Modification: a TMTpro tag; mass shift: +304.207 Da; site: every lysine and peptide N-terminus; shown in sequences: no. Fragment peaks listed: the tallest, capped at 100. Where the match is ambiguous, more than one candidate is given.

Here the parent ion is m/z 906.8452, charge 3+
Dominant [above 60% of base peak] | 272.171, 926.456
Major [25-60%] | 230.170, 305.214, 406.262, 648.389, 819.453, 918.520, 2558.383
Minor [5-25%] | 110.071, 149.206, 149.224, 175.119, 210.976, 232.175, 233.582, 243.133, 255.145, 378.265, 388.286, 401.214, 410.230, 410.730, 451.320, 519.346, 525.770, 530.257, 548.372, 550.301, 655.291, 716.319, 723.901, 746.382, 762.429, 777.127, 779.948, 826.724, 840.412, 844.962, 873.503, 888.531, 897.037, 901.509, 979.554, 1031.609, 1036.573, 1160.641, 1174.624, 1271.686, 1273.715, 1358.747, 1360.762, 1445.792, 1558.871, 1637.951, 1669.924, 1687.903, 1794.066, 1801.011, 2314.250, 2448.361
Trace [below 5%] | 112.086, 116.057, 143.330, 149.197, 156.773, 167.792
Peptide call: TLENGVLELSKPLGEEEPR (very high)
Modifications: only the fixed ones
Chemical formula: C107[13C]14H202N26[15N]4O39
Monoisotopic mass: 2717.5097 Da
Cleavages seen: 16 of 18
Protein match: Nestin (Nes, Q6P5H2)
Location: 597-615
Precursor neutral mass: 2717.514 Da
Residues whose order the peaks leave open: P12-L13, G14-E15
Assignments:
ion	m/z
immonium R-NH3	112.086
y1	175.119
internal LE	243.133
y2-NH3	255.145
y2	272.171
intact tag	305.214
a1	378.265
y3	401.214
b1	406.262
b2	519.346
y4	530.257
b3	648.389
internal PLGEEE	655.291
y6	716.319
b4	762.429
y11++	779.948
b5	819.453
b11-NH3++	888.531
b11++	897.037
b6	918.520
y8	926.456
b7	1031.609
b8	1160.641
y9	1358.747
b10	1360.762
y10	1445.792
y11	1558.871
y12	1687.903
y13	1801.011

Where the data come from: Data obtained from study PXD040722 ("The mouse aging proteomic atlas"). Derived from Mus musculus. Recorded for this sample: strain: C57BL/6J; genotype: wild type; mixed in run: ages 6, 15, 24 and 30 months. Enzymatic digestion was performed using trypsin. The instrument in this experiment was Orbitrap Fusion Lumos.